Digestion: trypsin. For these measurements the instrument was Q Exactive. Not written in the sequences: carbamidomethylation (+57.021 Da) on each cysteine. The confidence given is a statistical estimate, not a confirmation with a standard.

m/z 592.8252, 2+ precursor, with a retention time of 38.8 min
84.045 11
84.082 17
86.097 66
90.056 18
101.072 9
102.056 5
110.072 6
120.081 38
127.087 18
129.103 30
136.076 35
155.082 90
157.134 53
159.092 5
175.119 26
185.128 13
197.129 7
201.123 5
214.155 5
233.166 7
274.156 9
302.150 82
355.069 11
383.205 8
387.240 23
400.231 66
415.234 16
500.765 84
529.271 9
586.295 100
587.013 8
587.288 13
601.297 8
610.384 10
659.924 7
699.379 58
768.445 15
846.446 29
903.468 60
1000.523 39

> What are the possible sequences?
AIPGFLGEPGAR
Estimated probability: 0.99
Also possible: none close

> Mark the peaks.
imm. E-H2O 84.045
imm. L/I 86.097
imm. E 102.056
imm. F 120.081
internal PG-CO 127.087
internal PG 155.082
a2 157.134
y1 175.119
b2 185.128
internal PGF 302.150
y4-NH3 383.205
y4 400.231
internal IPGF 415.234
y10++ 500.765
y5 529.271
y6 586.295
internal PGFLGE 601.297
y7 699.379
y8 846.446
y9 903.468
y10 1000.523

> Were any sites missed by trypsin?
None present.

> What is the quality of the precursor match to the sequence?
Theoretical m/z = 592.8248, thus error = +0.8 ppm.